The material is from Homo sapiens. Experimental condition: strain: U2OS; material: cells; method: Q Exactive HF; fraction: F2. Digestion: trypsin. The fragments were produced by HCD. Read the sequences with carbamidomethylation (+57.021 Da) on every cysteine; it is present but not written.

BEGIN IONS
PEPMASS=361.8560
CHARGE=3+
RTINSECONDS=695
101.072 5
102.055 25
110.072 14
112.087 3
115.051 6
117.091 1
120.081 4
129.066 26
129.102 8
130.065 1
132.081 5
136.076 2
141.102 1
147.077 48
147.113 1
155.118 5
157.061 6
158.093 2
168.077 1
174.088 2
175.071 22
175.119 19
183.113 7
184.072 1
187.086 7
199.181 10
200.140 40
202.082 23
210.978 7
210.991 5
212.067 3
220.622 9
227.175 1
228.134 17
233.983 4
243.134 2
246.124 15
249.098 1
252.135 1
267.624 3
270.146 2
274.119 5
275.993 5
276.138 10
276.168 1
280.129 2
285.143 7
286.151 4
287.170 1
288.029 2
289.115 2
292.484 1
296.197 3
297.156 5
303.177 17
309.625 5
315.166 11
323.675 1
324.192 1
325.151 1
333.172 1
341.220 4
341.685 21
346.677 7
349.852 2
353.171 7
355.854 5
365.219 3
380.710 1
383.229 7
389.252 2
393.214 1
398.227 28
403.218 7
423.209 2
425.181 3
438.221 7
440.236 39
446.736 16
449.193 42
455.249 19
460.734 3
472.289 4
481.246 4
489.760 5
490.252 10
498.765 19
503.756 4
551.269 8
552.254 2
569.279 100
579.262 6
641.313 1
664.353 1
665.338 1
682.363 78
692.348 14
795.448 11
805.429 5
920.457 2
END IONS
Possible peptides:
1. SSNLIEHQR (confident)
Elemental formula: C44H74N16O16
Error: -0.6 ppm
Intensity explained: 71%
Bond coverage: 8 of 8
From protein: Zinc finger protein 92 homolog (ZFP92, A6NM28)
Precursor neutral mass: 1082.546 Da
Fragment matches:
101.072: imm(Q)
102.055: imm(E)
110.072: imm(H)
112.087: imm(R-NH3)
147.077: a2
157.061: b2-H2O
158.093: y1-NH3
174.088: SN-CO internal
175.071: b2
175.119: y1
184.072: SN-H2O internal
199.181: LI-CO internal
200.140: NL-CO internal
202.082: SN internal
220.622: y3^2
227.175: LI internal
228.134: NL internal
243.134: IE internal
276.138: y4-H2O^2
285.143: y4^2
286.151: y2-NH3
289.115: b3
297.156: SNL-H2O internal
303.177: y2
315.166: SNL internal
333.172: y5-NH3^2
341.220: NLI internal
341.685: y5^2
355.854: precursor-H2O^3
398.227: y6^2
423.209: y3-NH3
440.236: y3
446.736: y7-NH3^2
455.249: y7^2
489.760: y8-H2O^2
490.252: y8-NH3^2
498.765: y8^2
551.269: y4-H2O
552.254: y4-NH3
569.279: y4
664.353: y5-H2O
665.338: y5-NH3
682.363: y5
795.448: y6